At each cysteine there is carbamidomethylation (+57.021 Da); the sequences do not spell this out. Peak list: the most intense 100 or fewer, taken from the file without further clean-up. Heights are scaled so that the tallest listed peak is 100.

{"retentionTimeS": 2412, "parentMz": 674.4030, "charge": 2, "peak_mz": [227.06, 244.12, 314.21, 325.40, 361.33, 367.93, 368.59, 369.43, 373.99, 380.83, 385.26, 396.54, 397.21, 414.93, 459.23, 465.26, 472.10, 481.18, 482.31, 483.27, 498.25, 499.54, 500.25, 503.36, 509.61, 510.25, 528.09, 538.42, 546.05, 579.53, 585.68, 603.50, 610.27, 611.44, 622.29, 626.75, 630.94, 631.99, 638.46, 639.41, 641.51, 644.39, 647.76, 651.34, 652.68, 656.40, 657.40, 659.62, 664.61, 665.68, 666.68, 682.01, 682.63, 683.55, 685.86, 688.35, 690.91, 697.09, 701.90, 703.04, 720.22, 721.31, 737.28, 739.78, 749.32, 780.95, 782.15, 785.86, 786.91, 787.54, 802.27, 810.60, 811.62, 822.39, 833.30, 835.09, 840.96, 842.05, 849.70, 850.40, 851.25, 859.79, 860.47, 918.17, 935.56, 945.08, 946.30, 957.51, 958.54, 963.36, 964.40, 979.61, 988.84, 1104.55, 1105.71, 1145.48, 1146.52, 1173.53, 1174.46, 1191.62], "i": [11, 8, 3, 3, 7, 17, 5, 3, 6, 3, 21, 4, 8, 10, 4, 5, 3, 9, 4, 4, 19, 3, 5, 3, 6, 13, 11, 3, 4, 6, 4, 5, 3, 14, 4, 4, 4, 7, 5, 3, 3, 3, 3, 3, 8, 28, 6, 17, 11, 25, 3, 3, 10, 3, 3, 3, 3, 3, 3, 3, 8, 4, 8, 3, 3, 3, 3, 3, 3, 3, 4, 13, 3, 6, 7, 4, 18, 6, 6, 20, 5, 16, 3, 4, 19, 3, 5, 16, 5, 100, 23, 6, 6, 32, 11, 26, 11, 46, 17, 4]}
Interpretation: SRFFQAILPIR
Est. probability: 99%
Could also be: -
Modifications: none; Formula: C64H102N18O14; Share of listed intensity explained: 47%; Protein match: DNA gyrase subunit B (gyrB, A0A2T5IIJ3); Protein positions: 448-458
Peak labels: 385.26 y(3), 498.25 y(4), 611.44 y(5), 682.63 y(6), 810.60 y(7), 957.51 y(8), 1104.55 y(9), 244.12 b(2), 737.28 b(6), 850.40 b(7), 963.36 b(8), 1173.53 b(10), 481.18 y(4)-NH3, 227.06 b(2)-NH3, 720.22 b(6)-NH3, 833.30 b(7)-NH3, 510.25 a(4), 683.55 y(6) isotope, 721.31 b(6)-NH3 isotope, 811.62 y(7) isotope, 851.25 b(7) isotope, 958.54 y(8) isotope, 964.40 b(8) isotope, 1105.71 y(9) isotope, 1174.46 b(10) isotope

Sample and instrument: Sampled organism(s): Trichococcus patagoniensis. Sample conditions: strain: DSM 18806T; material: cells; treatment: growth at 0 °C; extract: French press lysate, in-gel tryptic digest; fraction: gel slice b. The proteins had been digested by trypsin. Instrument: LTQ Orbitrap, CID. Low-resolution MS/MS; allow 0.5 m/z on fragment masses.